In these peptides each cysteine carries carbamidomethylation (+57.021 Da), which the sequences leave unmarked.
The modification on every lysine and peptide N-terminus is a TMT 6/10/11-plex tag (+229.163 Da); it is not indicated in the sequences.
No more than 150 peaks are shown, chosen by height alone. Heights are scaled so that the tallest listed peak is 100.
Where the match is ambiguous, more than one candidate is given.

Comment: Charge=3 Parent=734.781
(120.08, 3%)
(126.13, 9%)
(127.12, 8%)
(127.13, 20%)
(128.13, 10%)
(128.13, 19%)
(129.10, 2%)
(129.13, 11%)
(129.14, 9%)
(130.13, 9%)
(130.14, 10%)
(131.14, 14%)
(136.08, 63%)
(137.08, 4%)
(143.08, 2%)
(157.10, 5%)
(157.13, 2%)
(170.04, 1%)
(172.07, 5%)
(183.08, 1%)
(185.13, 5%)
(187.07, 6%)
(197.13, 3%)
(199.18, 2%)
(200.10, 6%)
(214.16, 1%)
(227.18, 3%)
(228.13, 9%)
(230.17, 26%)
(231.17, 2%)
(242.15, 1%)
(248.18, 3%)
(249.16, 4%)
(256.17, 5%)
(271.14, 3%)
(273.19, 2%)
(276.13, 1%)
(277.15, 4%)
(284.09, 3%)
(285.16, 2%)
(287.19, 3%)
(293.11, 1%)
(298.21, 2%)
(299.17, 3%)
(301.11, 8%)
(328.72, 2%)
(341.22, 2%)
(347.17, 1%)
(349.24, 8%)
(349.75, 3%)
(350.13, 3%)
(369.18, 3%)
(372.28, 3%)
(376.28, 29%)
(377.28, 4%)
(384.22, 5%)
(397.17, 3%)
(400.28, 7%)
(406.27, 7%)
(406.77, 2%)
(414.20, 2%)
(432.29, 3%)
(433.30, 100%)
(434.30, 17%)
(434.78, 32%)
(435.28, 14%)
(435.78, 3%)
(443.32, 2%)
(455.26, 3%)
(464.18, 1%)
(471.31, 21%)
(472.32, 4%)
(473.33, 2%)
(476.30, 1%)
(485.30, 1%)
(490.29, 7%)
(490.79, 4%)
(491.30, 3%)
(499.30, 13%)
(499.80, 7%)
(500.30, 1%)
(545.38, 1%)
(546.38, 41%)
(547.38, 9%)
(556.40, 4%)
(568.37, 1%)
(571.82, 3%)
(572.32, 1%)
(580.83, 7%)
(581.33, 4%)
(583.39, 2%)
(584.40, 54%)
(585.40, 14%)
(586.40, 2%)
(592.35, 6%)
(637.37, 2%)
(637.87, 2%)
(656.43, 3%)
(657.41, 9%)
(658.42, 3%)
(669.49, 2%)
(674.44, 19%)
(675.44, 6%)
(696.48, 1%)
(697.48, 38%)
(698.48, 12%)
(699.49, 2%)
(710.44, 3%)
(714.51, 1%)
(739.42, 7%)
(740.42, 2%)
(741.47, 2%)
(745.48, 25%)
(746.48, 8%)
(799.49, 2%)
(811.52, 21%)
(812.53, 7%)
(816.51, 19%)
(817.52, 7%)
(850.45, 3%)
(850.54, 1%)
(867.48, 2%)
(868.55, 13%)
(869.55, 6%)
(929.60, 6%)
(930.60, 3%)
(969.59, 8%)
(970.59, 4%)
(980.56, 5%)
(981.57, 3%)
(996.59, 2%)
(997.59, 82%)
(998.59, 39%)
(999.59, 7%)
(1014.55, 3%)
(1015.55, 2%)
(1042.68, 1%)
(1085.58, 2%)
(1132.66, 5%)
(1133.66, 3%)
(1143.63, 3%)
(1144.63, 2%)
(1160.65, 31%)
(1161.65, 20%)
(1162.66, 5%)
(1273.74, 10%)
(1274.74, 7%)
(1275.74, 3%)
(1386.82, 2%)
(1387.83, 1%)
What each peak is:
376.28 y1
433.30 y2
546.38 y3
674.44 y4
745.48 y5
816.51 y6
929.60 y7
1042.68 y8
287.19 b1
400.28 b2
471.31 b3
584.40 b4
697.48 b5
811.52 b6
868.55 b7
997.59 b8
1160.65 b9
1273.74 b10
1386.82 b11
656.43 y4-H2O
657.41 y4-NH3
799.49 y6-NH3
850.54 b7-H2O
980.56 b8-NH3
1143.63 b9-NH3
372.28 a2
443.32 a3
556.40 a4
669.49 a5
969.59 a8
1132.66 a9
143.08 internal-AA
157.13 internal-LA-CO
172.07 internal-NG
185.13 internal-LA
187.07 internal-GE
199.18 internal-LL-CO
200.10 internal-AQ
214.16 internal-QL-CO
227.18 internal-LL
228.13 internal-LN
242.15 internal-QL
249.16 internal-YL-CO
256.17 internal-LAA
271.14 internal-AAQ
277.15 internal-YL
285.16 internal-LNG
293.11 internal-EY
298.21 internal-LAL
299.17 internal-QLG
301.11 internal-NGE
341.22 internal-LLN
350.13 internal-GEY
384.22 internal-LAAQ
414.20 internal-LNGE
464.18 internal-NGEY
136.08 imm(Y)
230.17 intact tag
126.13 tag reporter
127.12 tag reporter
127.13 tag reporter
128.13 tag reporter
128.13 tag reporter
129.13 tag reporter
129.14 tag reporter
130.13 tag reporter
130.14 tag reporter
131.14 tag reporter
137.08 imm(Y) 13C
231.17 intact tag 13C
377.28 y1 13C
434.30 y2 13C
472.32 b3 13C
547.38 y3 13C
585.40 b4 13C
586.40 b4 13C2
658.42 y4-NH3 13C
675.44 y4 13C
698.48 b5 13C
699.49 b5 13C2
746.48 y5 13C
812.53 b6 13C
817.52 y6 13C
869.55 b7 13C
930.60 y7 13C
970.59 a8 13C
981.57 b8-NH3 13C
998.59 b8 13C
999.59 b8 13C2
1133.66 a9 13C
1144.63 b9-NH3 13C
1161.65 b9 13C
1162.66 b9 13C2
1274.74 b10 13C
1275.74 b10 13C2
1387.83 b11 13C
Ranked matches:
1. GLALLNGEYLLAAQLGK (confidence 0.99)
Formula: C96[13C]8H174N22[15N]2O27; Share of listed intensity explained: 83%; Backbone bonds with an ion: 16 of 16; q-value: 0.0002; Precursor neutral mass: 2201.321 Da

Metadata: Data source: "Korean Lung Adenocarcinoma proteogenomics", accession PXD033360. This sample is of Homo sapiens origin. Experimental condition: material: lung tissue; clinical group: never-smoker lung adenocarcinoma without EGFR or ALK alteration; extract: tryptic peptides, high-pH reversed-phase fraction, global proteome; fraction: 1. Peptides were produced with trypsin as the protease. MS instrument: Q Exactive | fragmentation: HCD.